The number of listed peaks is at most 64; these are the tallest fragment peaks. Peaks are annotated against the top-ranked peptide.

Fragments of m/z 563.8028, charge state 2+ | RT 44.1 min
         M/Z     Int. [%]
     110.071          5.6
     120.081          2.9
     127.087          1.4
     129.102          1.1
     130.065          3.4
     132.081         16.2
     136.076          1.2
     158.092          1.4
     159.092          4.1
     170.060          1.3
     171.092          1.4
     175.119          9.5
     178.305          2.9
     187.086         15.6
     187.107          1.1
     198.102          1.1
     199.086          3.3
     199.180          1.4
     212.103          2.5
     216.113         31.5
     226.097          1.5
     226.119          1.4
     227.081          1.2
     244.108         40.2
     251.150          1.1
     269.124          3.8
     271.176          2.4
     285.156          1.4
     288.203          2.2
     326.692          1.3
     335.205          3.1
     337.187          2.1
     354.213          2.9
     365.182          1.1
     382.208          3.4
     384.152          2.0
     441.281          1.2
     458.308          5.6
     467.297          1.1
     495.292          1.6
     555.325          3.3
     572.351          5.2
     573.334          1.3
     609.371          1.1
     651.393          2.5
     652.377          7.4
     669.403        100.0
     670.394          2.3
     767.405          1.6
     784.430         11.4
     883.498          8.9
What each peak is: 175.119 y1; 288.203 y2; 458.308 y4; 572.351 y5; 669.403 y6; 335.205 y6^2+; 784.430 y7; 883.498 y8; 244.108 b2; 158.092 y1-NH3; 271.176 y2-NH3; 441.281 y4-NH3; 555.325 y5-NH3; 652.377 y6-NH3; 326.692 y6-NH3^2+; 767.405 y7-NH3; 226.097 b2-H2O; 216.113 a2; 212.103 internal-PN; 269.124 internal-PNG; 285.156 internal-NGL; 382.208 internal-PNGL; 384.152 internal-DPNG; 495.292 internal-PNGLL; 159.092 imm W
Top candidate: GWVDPNGLLR
Confidence: 99%
Modifications: none | Error: -1.8 ppm | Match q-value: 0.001 | Organism: Scylla paramamosain | Neutral mass: 1125.591 Da | Termini: one end was not made by the enzyme | Order not fixed by the main ion series: G1-W2, G7-L8

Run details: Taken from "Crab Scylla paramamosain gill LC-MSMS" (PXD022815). Taxonomy: Scylla paramamosain. Label-free proteomics of mud crab gills to study responses to low (5 ppt) and high (33 ppt) salinity compared with 25 ppt control, after 6 hours and 10 days of exposure. Three individuals per group were sampled. Protease for the digest: trypsin. Instrument: Orbitrap Fusion Lumos, HCD.